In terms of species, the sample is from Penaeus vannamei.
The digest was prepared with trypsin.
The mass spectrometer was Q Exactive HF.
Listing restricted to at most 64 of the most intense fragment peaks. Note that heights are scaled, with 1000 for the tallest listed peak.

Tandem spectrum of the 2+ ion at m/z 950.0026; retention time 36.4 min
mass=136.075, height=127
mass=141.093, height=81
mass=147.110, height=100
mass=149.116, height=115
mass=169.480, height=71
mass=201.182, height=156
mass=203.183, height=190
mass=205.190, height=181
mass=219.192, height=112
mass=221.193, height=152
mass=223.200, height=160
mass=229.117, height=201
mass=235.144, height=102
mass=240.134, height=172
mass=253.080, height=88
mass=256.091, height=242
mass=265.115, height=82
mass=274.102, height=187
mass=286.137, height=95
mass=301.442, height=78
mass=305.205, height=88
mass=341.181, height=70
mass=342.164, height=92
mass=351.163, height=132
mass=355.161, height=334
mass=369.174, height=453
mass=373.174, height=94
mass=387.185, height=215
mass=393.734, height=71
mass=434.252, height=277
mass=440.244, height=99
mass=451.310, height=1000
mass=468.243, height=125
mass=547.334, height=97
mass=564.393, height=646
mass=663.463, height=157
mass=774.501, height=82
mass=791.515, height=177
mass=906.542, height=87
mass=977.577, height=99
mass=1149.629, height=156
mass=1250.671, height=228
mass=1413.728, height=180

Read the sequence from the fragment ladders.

For precursor m/z 950.0026 and charge 2+: neutral mass 1897.991 Da.

From a start of water plus a proton (19.018), the y ions read from the C-terminal end:
y1 451.310: +432.292 = K(+304.21)
y2 564.393: +113.083 = L/I
y3 663.463: +99.070 = V
y4 791.515: +128.052 = Q
y5 906.542: +115.027 = D
y6 977.577: +71.035 = A
y8 1149.629: +172.052 = a gap that could be D + G
y9 1250.671: +101.042 = T
y10 1413.728: +163.057 = Y
From the last y ion up to MH+: 485.27 = residues not identified by this step

Reading the b ions from the N-terminus, with a proton (1.007) as the start:
b2 229.117: +228.110 = a gap that could be D + L/I, or E + V, or M + P
b3 286.137: +57.020 = G
b4 387.185: +101.048 = T

Across the two ladders, b 387.185 to the complement of y 1413.728: 99.09 = V

Result: [gap 228.110]GTVYT[gap 172.052]ADQVLK(itraq8), incomplete where a mass is shown. L is written for L/I.

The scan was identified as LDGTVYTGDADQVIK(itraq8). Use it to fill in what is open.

- LD: calculated 228.111, observed 228.110
- GD: calculated 172.048, observed 172.052
The whole peptide comes to 1897.994 Da, against 1897.991 measured.

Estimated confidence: 99%
Ion assignments:
451.310,y1
564.393,y2
663.463,y3
791.515,y4
906.542,y5
977.577,y6
1149.629,y8
1250.671,y9
1413.728,y10
229.117,b2
286.137,b3
387.185,b4
774.501,y4-NH3
369.174,b4-H2O
468.243,b5-H2O
256.091,int. DGT-H2O
265.115,int. YT
274.102,int. DGT
136.075,imm. Y